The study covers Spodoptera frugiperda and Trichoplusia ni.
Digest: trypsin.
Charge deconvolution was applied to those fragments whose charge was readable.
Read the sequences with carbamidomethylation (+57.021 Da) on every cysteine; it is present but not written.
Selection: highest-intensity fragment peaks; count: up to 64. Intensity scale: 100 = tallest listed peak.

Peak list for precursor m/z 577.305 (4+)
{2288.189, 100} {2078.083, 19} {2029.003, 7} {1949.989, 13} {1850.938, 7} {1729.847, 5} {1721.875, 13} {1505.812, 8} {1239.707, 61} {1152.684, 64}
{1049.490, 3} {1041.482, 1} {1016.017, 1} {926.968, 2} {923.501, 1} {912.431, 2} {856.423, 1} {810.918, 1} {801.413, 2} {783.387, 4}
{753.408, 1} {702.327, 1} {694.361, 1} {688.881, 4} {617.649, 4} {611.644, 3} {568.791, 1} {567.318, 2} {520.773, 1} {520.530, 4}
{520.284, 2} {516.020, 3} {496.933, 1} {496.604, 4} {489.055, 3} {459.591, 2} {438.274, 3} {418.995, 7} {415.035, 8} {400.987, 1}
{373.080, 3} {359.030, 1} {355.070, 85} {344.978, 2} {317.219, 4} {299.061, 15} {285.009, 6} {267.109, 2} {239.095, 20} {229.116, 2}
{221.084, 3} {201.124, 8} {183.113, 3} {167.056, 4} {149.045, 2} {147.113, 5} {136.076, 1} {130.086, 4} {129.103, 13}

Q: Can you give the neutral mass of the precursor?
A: 2305.191 Da, the result of (m/z minus 1.00728) times 4.

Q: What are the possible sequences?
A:
1. EVKVETDEHPRPQTTIEGLK: almost certain

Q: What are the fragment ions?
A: [(1239.707, "y11"), (2078.083, "y18"), (1721.875, "y15"), (129.103, "y1-H2O"), (1949.989, "y17"), (201.124, "a2"), (1505.812, "y13"), (2029.003, "b18-H2O"), (1850.938, "y16"), (147.113, "y1"), (1729.847, "b15-H2O"), (783.387, "b7-H2O"), (617.649, "y16^3"), (688.881, "y12^2"), (317.219, "y3"), (130.086, "y1-NH3"), (438.274, "b4-H2O"), (1049.490, "b9-H2O"), (229.116, "b2"), (801.413, "b7"), (567.318, "b5-H2O"), (459.591, "y12^3"), (912.431, "b8-H2O"), (810.918, "y14^2"), (753.408, "y13^2")]

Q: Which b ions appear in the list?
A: b2 and b7.

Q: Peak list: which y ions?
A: y1, y3, y11, y12, y13, y14, y15, y16, y17 and y18.

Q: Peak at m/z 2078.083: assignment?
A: m/z 2078.083: y18, the last 18 residues (KVETDEHPRPQTTIEGLK), charge 1+.

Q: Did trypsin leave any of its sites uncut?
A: Yes; the enzyme missed 1, after K3.